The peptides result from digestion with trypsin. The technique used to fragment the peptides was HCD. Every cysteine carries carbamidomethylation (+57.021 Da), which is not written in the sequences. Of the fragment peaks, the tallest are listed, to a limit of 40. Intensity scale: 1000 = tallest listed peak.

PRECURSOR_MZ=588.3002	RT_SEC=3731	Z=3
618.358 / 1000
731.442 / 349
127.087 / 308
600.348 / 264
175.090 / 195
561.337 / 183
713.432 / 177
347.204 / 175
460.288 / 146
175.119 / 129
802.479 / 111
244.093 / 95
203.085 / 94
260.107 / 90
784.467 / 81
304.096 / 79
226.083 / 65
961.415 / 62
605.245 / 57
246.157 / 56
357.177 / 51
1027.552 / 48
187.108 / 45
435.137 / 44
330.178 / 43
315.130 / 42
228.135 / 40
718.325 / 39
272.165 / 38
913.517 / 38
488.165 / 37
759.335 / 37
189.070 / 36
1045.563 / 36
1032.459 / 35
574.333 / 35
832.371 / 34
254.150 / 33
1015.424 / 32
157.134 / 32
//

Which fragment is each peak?
175.119  y1 +R
246.157  y2 +A
347.204  y3 +T
460.288  y4 +L
561.337  y5 +T
618.358  y6 +G
731.442  y7 +I
802.479  y8 +A
1045.563  y10 +NE
203.085  b2 +AM
260.107  b3 +G
605.245  b6 +MDV
718.325  b7 +L
832.371  b8 +N
961.415  b9 +E
1032.459  b10 +A
330.178  y3-NH3
272.165  y5-H2O++
600.348  y6-H2O
713.432  y7-H2O
784.467  y8-H2O
913.517  y9-H2O
1027.552  y10-H2O
488.165  b5-H2O
1015.424  b10-NH3
175.090  a2
189.070  int(MG)
226.083  int(NE-H2O)
228.135  int(LN)
244.093  int(NE)
304.096  int(GMD)
315.130  int(NEA)
357.177  int(LNE)
435.137  int(MGMD)

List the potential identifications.
  AMGMDVLNEAIGTLTAR, near certain, 99%

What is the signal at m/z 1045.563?
m/z 1045.563 is y10: the last 10 residues (NEAIGTLTAR), charge 1+.

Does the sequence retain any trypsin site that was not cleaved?
None.

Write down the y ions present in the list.
y1, y2, y3, y4, y5, y6, y7, y8 and y10.